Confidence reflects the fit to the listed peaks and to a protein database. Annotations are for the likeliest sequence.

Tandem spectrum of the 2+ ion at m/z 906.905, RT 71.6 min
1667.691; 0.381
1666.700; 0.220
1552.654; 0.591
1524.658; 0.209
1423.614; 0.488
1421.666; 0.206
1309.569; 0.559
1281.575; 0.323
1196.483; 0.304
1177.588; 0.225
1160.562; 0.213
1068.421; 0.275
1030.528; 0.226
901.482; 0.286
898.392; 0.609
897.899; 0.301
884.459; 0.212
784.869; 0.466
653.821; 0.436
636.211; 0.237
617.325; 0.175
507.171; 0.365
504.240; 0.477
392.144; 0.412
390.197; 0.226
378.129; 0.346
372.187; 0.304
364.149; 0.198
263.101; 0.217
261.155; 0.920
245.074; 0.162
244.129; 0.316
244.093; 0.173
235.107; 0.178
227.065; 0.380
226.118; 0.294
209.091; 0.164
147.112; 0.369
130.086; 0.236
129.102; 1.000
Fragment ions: 147.112: y1+; 261.155: y2+; 390.197: y3+; 504.240: y4+; 617.325: y5+; 901.482: y7+; 1030.528: y8+; 1177.588: y9+; 653.821: y10++; 1421.666: y11+; 784.869: y12++; 245.074: b2+; 392.144: b3+; 507.171: b4+; 636.211: b5+; 1068.421: b8+; 1196.483: b9+; 1309.569: b10+; 1423.614: b11+; 1552.654: b12+; 1666.700: b13+; 129.102: y1-H2O+; 130.086: y1-NH3+; 244.129: y2-NH3+; 372.187: y3-H2O+; 884.459: y7-NH3+; 1160.562: y9-NH3+; 227.065: b2-H2O+; 364.149: a3+; 1281.575: a10+; 1524.658: a12+; 897.899: parent-H2O++; 898.392: parent-NH3++; 235.107: int. DF-CO; 244.093: int. NE; 263.101: int. DF; 378.129: int. DFD; 1667.691: b13+ isotope
Candidate: [Acetyl]-SDFDEFERQLNENK (0.99)
PTMs: acetylation on the N-terminus | Matched intensity: 97% | Neutral mass: 1811.795 Da

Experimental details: In terms of species, the sample is from Mus musculus. For digestion, trypsin was used. Note that the data were acquired on Q Exactive HF-X with HCD fragmentation.